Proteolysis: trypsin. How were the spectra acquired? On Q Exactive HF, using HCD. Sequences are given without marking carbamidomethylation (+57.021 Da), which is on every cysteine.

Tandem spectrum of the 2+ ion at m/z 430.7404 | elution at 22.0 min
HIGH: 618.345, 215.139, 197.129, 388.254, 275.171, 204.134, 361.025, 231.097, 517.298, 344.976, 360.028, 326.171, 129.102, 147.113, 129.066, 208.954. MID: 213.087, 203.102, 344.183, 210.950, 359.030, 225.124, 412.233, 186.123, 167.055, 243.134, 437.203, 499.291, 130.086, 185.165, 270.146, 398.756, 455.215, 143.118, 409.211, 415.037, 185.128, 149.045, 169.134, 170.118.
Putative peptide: EITELAGK, confident
Modified residues: none
Mass error: +1.3 ppm
Matched intensity: 66%
Precursor neutral mass: 859.466 Da
Matched peaks:
147.113	y1
204.134	y2
275.171	y3
388.254	y4
517.298	y5
618.345	y6
243.134	b2
344.183	b3
129.102	y1-H2O
130.086	y1-NH3
186.123	y2-H2O
499.291	y5-H2O
225.124	b2-H2O
326.171	b3-H2O
455.215	b4-H2O
215.139	a2
129.066	internal AG
185.128	internal LA
203.102	internal TE-CO
213.087	internal TE-H2O
231.097	internal TE